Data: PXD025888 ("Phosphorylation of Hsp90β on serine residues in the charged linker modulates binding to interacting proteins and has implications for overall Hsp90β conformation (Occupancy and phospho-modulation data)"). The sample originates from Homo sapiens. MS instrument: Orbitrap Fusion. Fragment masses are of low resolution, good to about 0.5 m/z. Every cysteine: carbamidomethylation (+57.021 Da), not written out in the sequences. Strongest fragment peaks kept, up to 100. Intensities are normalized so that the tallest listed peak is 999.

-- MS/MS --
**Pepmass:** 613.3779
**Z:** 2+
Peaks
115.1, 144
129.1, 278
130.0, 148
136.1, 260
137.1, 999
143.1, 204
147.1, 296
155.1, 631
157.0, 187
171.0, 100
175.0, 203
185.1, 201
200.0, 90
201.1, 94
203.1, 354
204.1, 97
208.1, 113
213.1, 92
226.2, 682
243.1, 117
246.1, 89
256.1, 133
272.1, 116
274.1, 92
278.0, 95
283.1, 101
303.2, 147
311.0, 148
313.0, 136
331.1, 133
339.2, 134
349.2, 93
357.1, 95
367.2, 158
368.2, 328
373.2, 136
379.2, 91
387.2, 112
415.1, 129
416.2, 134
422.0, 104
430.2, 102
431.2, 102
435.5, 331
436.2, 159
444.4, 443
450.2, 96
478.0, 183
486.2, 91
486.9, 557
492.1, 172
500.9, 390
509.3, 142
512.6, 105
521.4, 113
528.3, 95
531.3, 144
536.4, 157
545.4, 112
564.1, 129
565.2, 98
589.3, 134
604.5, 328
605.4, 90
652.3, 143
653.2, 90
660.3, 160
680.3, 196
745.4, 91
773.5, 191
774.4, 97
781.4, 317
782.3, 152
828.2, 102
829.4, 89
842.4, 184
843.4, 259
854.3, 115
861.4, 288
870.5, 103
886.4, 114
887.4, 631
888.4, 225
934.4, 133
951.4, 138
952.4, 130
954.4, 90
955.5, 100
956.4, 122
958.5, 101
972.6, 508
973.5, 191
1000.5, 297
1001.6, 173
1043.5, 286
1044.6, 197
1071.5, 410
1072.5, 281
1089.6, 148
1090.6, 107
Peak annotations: 155.1 = y1 +K(+8); 226.2 = y2 +A; 339.2 = y3 +L; 1089.6 = y9; 416.2 = b3 +K(+8)LR(+10); 531.3 = b4 +D; 660.3 = b5 +E; 773.5 = b6 +I; 887.4 = b7 +N; 444.4 = b7++; 1000.5 = b8 +L; 500.9 = b8++; 1071.5 = b9 +A; 137.1 = y1-H2O; 208.1 = y2-H2O; 436.2 = y4-NH3; 958.5 = y8-H2O; 604.5 = precursor-H2O++; 774.4 = b6 M+1; 888.4 = b7 M+1; 1001.6 = b8 M+1; 1090.6 = y9 M+1
Candidate sequences:
- K(+8)LR(+10)DEINLAK(+8) (confidence 99%)
Precursor error: +1.0 ppm | Bond coverage: 8 of 9 | From protein: Stromal interaction molecule 1 (STIM1, Q13586) | Position in protein: 285-294 | Species: Homo sapiens